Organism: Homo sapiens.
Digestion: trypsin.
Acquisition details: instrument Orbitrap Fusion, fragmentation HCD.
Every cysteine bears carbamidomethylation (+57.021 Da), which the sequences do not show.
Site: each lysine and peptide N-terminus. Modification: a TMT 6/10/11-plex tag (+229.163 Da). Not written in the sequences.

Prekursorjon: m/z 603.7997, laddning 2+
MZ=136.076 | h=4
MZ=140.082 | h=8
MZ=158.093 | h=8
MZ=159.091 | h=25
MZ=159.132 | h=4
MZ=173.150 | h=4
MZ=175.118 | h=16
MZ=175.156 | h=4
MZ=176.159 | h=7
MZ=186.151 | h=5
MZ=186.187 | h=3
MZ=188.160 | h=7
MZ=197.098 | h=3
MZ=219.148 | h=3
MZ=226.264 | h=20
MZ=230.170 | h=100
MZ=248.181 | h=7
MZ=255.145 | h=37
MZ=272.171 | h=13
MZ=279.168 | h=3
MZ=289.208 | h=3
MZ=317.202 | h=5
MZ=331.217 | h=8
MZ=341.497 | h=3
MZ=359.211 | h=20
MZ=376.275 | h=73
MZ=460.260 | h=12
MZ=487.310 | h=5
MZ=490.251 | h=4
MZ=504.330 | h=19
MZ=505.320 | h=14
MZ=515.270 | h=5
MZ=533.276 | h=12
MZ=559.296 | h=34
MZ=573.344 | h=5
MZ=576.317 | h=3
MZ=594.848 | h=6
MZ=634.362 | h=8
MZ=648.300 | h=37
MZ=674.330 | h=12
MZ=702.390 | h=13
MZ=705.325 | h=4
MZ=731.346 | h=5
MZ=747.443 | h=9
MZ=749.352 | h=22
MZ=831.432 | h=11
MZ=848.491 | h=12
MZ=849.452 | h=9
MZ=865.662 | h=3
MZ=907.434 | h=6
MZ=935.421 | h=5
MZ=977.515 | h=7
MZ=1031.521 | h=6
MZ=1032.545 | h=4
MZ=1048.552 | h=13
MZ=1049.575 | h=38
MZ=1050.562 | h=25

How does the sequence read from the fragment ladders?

The neutral mass of the precursor (m/z 603.7997, 2+) is 1205.585 Da.

y ions read from the C-terminal end; the starting point is water plus a proton (19.018):
y1 175.118: +156.100 = R
y2 272.171: +97.053 = P
y4 559.296: +287.125 = perhaps M + R, or T + W (order unknown)
y5 674.330: +115.034 = D
Spacing between the final y ion and MH+: 532.26 = residues not identified by this step

Take a proton (1.007) as the start and read the b series from the N-terminus:
b1 317.202: +316.195 = S with the terminal +229.16
b3 533.276: +216.074 = perhaps D + T, or E + S (order unknown)
b4 648.300: +115.024 = D
b5 749.352: +101.052 = T
b6 935.421: +186.069 = W
MH+ less water exceeds the last b ion by 253.16, corresponding to perhaps P + R (order unknown)

Partial sequence: S<gap 216.074>DTWPR.

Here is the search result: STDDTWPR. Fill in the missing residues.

- TD: calculated 216.075, observed 216.074
Total: 1205.588 Da calculated, 1205.585 Da from the precursor.

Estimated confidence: 99%
Fragment matches:
y1	175.118
y2	272.171
y4	559.296
y5	674.330
b1	317.202
b3	533.276
b4	648.300
b5	749.352
b6	935.421
y1-NH3	158.093
y2-NH3	255.145
b3-H2O	515.270
b5-H2O	731.346
a1	289.208
a6	907.434
imm. W	159.091
intact tag	230.170